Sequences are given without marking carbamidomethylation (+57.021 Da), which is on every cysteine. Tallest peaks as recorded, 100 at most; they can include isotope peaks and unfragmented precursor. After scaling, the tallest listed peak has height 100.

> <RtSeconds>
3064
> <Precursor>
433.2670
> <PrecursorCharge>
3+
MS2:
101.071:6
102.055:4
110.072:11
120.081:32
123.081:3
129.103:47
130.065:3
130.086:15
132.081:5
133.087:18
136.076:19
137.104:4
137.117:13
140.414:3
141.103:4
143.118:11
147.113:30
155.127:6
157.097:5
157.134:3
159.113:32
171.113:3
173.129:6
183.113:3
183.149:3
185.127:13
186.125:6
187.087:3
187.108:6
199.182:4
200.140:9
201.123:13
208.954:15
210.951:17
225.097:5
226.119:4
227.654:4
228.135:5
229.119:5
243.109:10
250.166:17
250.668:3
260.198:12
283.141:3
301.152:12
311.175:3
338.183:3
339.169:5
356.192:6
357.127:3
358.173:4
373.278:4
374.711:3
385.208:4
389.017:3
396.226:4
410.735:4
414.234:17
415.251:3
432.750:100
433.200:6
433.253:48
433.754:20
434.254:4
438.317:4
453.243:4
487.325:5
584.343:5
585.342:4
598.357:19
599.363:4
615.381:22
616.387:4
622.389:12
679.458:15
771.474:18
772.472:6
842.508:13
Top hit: GKDLIGVQNLLK
How sure: 0.99
Runners-up: none found
Elemental formula: C58H104N16O17
Calculated monoisotopic mass: 1296.7765 Da
Precursor mass error: +2.0 ppm
Matched intensity: 30%
Bonds covered: 10 of 11
Protein: Spectrin alpha chain, non-erythrocytic 1 (SPTAN1, Q13813)
Position in protein: 813-824
Observed mass: 1296.779 Da
Assigned peaks:
  101.07 imm. Q
  129.10 y1-H2O
  130.09 y1-NH3
  147.11 y1
  186.13 b2
  260.20 y2
  283.14 b3-H2O
  301.15 b3
  356.19 int(QNL)
  373.28 y3
  396.23 b4-H2O
  414.23 b4
  487.33 y4
  584.34 b6
  585.34 b6 isotope
  598.36 y5-NH3
  599.36 y5-NH3 isotope
  615.38 y5
  616.39 y5 isotope
  771.47 y7
  772.47 y7 isotope

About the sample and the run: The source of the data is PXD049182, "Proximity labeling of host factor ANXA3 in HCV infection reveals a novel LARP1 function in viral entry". Sample details: organism: Homo sapiens; hepatitis C virus; strain: Huh7.5; material: cell lysate streptavidin pull-down; extract: biotinylated proteins, streptavidin enrichment, in-gel trypsin digest. The digest was prepared with trypsin. Spectra from Q Exactive, fragmentation method HCD.